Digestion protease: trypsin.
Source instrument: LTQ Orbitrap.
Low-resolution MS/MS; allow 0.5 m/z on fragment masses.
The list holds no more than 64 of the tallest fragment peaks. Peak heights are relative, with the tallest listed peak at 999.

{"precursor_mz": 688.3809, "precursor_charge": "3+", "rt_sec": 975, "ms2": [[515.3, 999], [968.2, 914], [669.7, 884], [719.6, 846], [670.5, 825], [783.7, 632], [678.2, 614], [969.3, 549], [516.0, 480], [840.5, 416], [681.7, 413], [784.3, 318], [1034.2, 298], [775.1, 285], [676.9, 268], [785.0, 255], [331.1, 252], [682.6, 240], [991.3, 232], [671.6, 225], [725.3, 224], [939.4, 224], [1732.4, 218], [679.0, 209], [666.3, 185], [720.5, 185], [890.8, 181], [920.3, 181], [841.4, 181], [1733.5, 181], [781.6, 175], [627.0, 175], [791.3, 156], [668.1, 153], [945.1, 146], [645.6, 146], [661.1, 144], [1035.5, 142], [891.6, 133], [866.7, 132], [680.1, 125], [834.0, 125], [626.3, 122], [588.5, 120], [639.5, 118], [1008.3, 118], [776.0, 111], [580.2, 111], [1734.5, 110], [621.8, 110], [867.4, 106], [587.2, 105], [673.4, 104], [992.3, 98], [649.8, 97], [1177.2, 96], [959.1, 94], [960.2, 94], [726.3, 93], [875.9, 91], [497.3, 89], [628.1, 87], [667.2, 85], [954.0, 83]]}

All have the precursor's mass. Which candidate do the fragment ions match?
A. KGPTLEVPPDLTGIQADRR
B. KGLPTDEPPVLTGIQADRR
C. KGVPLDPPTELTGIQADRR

Chosen: A (KGPTLEVPPDLTGIQADRR). Matches among the b and y ions: 17 for A, 13 for B and 13 for C.

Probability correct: 99%
Marked peaks:
  331.1 y2
  515.3 y9++
  669.7 y12++
  719.6 y13++
  783.7 y14++
  840.5 y15++
  890.8 y16++
  939.4 y17++
  968.2 y18++
  645.6 y18+++
  497.3 b5
  626.3 b6
  725.3 b7
  1034.2 b10
  866.7 b17++
  945.1 b18++
  726.3 b7 isotope